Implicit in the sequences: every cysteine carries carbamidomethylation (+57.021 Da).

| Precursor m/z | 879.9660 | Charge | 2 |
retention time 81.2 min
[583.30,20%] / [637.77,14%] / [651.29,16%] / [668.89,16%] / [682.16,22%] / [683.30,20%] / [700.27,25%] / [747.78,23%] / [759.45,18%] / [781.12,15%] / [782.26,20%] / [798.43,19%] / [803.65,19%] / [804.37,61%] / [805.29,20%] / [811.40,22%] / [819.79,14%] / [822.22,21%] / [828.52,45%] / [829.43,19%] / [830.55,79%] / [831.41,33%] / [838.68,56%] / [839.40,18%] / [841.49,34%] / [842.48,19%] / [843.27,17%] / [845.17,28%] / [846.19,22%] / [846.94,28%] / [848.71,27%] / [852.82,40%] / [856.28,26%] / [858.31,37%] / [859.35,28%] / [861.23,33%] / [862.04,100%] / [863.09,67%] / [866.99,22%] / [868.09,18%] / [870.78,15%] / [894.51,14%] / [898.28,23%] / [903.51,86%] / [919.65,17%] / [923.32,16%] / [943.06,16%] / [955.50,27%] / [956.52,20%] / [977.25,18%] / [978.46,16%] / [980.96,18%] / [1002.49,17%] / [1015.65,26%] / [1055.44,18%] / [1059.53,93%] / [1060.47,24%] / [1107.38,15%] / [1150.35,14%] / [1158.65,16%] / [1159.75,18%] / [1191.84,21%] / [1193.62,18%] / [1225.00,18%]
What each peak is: 583.30: b6-H2O; 700.27: b7; 804.37: y7; 805.29: y7+i; 903.51: y8; 955.50: b10; 956.52: b10+i; 1002.49: y9; 1059.53: y10; 1060.47: y10+i; 1158.65: y11
Proposed sequence: SIDGDLVGVVGDSWVLK (probable, 90%)
PTMs: none
Chemical formula: C79H127N19O26
Error: -1.4 ppm
Intensity explained: 23%
Bonds covered: 5 of 16
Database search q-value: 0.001
Residues whose order the peaks leave open: S1-L6, G11-K17

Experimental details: The proteins underwent trypsin digestion. Fragmented using CID. Fragment masses are of low resolution, good to about 0.5 m/z.